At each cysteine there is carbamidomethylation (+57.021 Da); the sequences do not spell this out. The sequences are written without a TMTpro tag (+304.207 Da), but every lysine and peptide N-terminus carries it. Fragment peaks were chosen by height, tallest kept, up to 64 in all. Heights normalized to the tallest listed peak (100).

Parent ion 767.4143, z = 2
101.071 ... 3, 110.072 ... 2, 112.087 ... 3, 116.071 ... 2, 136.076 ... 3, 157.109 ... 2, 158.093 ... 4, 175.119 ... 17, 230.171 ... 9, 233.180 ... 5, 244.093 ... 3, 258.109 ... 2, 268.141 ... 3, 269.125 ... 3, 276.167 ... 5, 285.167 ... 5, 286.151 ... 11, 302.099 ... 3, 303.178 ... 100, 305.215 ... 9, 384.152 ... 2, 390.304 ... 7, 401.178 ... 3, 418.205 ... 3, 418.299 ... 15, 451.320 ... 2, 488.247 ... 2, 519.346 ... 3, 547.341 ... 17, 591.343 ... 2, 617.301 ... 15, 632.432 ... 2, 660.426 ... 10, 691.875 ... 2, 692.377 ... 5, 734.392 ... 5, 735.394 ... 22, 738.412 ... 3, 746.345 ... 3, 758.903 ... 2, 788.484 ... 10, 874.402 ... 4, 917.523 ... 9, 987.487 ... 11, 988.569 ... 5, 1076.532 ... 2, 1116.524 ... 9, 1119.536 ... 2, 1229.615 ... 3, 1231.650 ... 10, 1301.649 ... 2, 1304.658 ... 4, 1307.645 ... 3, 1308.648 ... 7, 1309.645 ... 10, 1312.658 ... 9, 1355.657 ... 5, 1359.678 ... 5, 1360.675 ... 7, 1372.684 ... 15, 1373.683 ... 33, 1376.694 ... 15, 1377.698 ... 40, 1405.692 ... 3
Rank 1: LELQEAQDQR [confident, 99%]
Modified residues: only the fixed ones
Molecular formula: C58[13C]7H109N17[15N]2O23
Protein match: CAP-Gly domain-containing linker protein 2 (CLIP2, Q9UDT6)
Protein positions: 716-725
Stretches of unproven order: none
Matched peaks:
101.071 ... 3 imm. Q, 110.072 ... 2 unknown, 112.087 ... 3 imm. R-NH3, 116.071 ... 2 unknown, 136.076 ... 3 unknown, 157.109 ... 2 y1-H2O, 158.093 ... 4 y1-NH3, 175.119 ... 17 y1, 230.171 ... 9 unknown, 233.180 ... 5 unknown, 244.093 ... 3 int. QD, 258.109 ... 2 int. QE, 268.141 ... 3 unknown, 269.125 ... 3 unknown, 276.167 ... 5 unknown, 285.167 ... 5 y2-H2O, 286.151 ... 11 y2-NH3, 302.099 ... 3 unknown, 303.178 ... 100 y2, 305.215 ... 9 whole tag, 384.152 ... 2 unknown, 390.304 ... 7 a1, 401.178 ... 3 y3-NH3, 418.205 ... 3 y3, 418.299 ... 15 b1, 451.320 ... 2 unknown, 488.247 ... 2 unknown, 519.346 ... 3 a2, 547.341 ... 17 b2, 591.343 ... 2 unknown, 617.301 ... 15 y5, 632.432 ... 2 a3, 660.426 ... 10 b3, 691.875 ... 2 unknown, 692.377 ... 5 unknown, 734.392 ... 5 unknown, 735.394 ... 22 unknown, 738.412 ... 3 unknown, 746.345 ... 3 y6, 758.903 ... 2 precursor-NH3++, 788.484 ... 10 b4, 874.402 ... 4 y7, 917.523 ... 9 b5, 987.487 ... 11 y8, 988.569 ... 5 b6, 1076.532 ... 2 unknown, 1116.524 ... 9 y9, 1119.536 ... 2 unknown, 1229.615 ... 3 unknown, 1231.650 ... 10 b8, 1301.649 ... 2 unknown, 1304.658 ... 4 unknown, 1307.645 ... 3 unknown, 1308.648 ... 7 unknown, 1309.645 ... 10 unknown, 1312.658 ... 9 unknown, 1355.657 ... 5 unknown, 1359.678 ... 5 unknown, 1360.675 ... 7 unknown, 1372.684 ... 15 unknown, 1373.683 ... 33 unknown, 1376.694 ... 15 unknown, 1377.698 ... 40 unknown, 1405.692 ... 3 unknown

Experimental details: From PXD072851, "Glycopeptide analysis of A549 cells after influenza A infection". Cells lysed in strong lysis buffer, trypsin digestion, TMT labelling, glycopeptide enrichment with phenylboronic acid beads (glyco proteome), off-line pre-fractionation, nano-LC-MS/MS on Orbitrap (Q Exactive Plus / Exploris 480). Digested with trypsin. Fragmentation was carried out by HCD.